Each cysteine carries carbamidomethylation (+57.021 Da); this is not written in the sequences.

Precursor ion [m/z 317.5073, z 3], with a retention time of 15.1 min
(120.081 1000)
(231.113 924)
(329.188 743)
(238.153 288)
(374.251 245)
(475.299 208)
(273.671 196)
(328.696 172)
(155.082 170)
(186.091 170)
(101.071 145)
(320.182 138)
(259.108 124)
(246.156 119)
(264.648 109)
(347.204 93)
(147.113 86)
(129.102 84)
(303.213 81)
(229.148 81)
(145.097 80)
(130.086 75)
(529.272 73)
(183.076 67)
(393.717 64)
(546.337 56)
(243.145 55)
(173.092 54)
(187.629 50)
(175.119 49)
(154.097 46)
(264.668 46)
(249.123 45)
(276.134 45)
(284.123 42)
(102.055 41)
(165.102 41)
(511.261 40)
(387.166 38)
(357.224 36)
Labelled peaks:
y1 +K 147.113
y2 +R 303.213
y3 +A 374.251
y3^2 187.629
y4 +T 475.299
y4^2 238.153
y5 +A 546.337
y5^2 273.671
y1-18 129.102
y1-17 130.086
y3-17 357.224
y4-18^2 229.148
y5-18^2 264.668
y6-18^2 328.696
y6-17^2 329.188
b2-18 259.108
b3-18 387.166
a1 102.055
a2 249.123
internal-AT-28 145.097
internal-AT-18 155.082
internal-AT 173.092
internal-FQ 276.134
imm. Q 101.071
imm. F 120.081
Likeliest peptide: EFQATARK (near certain, 99%)
Molecular formula: C41H67N13O13 | Calculated mass: 949.4981 Da | Precursor mass error: +2.0 ppm | From protein: Medium-chain specific acyl-CoA dehydrogenase, mitochondrial (ACADM, P11310) | Precursor neutral mass: 949.500 Da | Order not fixed by the main ion series: E1-Q3

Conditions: The origin of the sample is Homo sapiens. Recorded for this sample: method: Q Exactive, LC-MS/MS. Peptides were produced with trypsin as the protease. Ion dissociation was performed by HCD.